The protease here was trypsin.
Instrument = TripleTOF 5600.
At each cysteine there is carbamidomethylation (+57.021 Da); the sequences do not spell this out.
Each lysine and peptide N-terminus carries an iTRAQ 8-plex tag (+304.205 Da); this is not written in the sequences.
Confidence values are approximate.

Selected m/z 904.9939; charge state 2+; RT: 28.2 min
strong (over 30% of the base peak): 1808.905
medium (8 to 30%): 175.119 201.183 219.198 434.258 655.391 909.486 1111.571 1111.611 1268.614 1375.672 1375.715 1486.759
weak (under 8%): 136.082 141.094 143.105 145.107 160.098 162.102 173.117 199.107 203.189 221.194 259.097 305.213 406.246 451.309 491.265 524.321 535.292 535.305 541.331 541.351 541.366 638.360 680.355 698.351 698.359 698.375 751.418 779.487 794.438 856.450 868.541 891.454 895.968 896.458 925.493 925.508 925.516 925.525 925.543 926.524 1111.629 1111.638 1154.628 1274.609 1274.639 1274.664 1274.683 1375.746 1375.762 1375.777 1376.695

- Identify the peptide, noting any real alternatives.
  ETYWGNVNPIGVR (firm)

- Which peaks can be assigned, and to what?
  175.12 = y1, 541.35 = y5, 655.39 = y6, 925.53 = y9, 1111.61 = y10, 1274.66 = y11, 1375.72 = y12, 434.26 = b1, 535.31 = b2, 698.36 = b3, 1268.61 = b8, 524.32 = y5-NH3, 638.36 = y6-NH3, 680.36 = b3-H2O, 895.97 = p-H2O++, 896.46 = p-NH3++, 305.21 = intact tag

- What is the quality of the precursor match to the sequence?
  The calculated value is m/z 904.9835, and the resulting error is +11.5 ppm.

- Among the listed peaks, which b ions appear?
  b1, b2, b3 and b8.

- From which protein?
  UDP-glucuronate decarboxylase (Ahy_B03g068404, A0A445A9Z7), residues 919 to 931 (other genes whose proteins hold it: 5).